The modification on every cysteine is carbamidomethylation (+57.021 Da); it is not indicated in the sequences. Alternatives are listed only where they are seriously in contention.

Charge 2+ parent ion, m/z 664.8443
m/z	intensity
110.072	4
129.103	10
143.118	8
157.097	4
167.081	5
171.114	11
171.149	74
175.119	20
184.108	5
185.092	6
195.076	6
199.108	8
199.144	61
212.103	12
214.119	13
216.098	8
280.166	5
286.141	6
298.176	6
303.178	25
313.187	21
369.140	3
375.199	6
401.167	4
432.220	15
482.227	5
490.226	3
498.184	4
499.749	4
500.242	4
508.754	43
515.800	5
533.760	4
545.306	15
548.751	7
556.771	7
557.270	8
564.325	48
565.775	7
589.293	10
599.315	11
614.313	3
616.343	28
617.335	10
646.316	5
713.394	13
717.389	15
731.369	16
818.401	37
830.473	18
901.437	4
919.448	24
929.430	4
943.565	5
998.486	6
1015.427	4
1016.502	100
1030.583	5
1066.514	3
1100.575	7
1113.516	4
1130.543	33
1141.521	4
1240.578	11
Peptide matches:
#1 VVNPTSDALEQR (0.99)
Elemental formula: C55H93N17O21
Calculated monoisotopic mass: 1327.6732 Da
Error: +0.6 ppm
Share of listed intensity explained: 70%
Cleavages seen: 10 of 11
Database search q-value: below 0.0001
Protein: O-acetylhomoserine sulfhydrylase (metY, Q0RGA5)
Peak labels: 175.12 [y1], 303.18 [y2], 432.22 [y3], 545.31 [y4], 616.34 [y5], 731.37 [y6], 818.40 [y7], 919.45 [y8], 1016.50 [y9], 508.75 [y9²⁺], 1130.54 [y10], 565.78 [y10²⁺], 199.14 [b2], 313.19 [b3], 599.32 [y5-NH3], 901.44 [y8-H2O], 998.49 [y9-H2O], 499.75 [y9-H2O²⁺], 500.24 [y9-NH3²⁺], 1113.52 [y10-NH3], 556.77 [y10-H2O²⁺], 171.15 [a2], 171.11 [int. PT-CO], 184.11 [int. NP-CO], 199.11 [int. PT], 212.10 [int. NP], 214.12 [int. VN], 286.14 [int. PTS], 401.17 [int. PTSD], 557.27 [y10-H2O²⁺+i]
Probably co-isolated: SDPSIIKVDAER/2 at m/z 665.35, with 375.20 [y3], 490.23 [y4], 589.29 [y5], 717.39 [y6], 830.47 [y7], 1030.58 [y9]

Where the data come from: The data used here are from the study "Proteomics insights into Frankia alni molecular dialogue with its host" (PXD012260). This one is from Frankia alni ACN14a. Conditions of this sample: strain: ACN14a. enzyme=trypsin. Analysis was carried out on Q Exactive.